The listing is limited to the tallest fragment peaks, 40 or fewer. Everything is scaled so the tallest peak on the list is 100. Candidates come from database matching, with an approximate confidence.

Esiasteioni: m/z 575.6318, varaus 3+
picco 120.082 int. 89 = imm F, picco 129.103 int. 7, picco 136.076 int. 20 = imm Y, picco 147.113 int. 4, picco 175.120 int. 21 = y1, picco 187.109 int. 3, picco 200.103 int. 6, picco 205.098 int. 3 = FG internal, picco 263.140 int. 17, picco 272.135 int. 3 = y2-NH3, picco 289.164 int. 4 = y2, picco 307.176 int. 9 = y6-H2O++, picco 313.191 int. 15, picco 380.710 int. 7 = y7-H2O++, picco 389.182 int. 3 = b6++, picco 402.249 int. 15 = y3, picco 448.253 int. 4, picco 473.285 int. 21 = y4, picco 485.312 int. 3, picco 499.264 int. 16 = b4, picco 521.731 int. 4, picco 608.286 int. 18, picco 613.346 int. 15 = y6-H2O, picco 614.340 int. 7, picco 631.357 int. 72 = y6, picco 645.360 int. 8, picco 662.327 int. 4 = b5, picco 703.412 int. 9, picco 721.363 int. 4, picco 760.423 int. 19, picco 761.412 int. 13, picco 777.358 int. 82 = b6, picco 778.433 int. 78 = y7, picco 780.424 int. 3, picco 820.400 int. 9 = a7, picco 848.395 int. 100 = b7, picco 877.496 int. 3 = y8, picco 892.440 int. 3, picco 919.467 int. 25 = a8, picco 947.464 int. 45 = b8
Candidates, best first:
#1 NRLDYDAVFGTALNR, 99%
Theoretical neutral mass: 1723.8642 Da; Precursor error: +5.4 ppm; Explained intensity: 81%; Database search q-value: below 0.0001; Observed mass: 1723.874 Da; Residues the ladder does not order: N1-D4, G10-T11

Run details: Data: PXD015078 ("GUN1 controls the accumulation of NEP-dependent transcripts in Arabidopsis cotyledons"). Organism(s): Arabidopsis thaliana. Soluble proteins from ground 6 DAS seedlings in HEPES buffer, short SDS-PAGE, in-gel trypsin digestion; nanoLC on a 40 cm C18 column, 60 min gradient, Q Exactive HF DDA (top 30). Sample conditions: strain: Col-0; genotype: wild type; material: seedlings (cotyledons); treatment: lincomycin; time: 6 days after sowing; extract: soluble protein fraction. The proteins underwent trypsin digestion.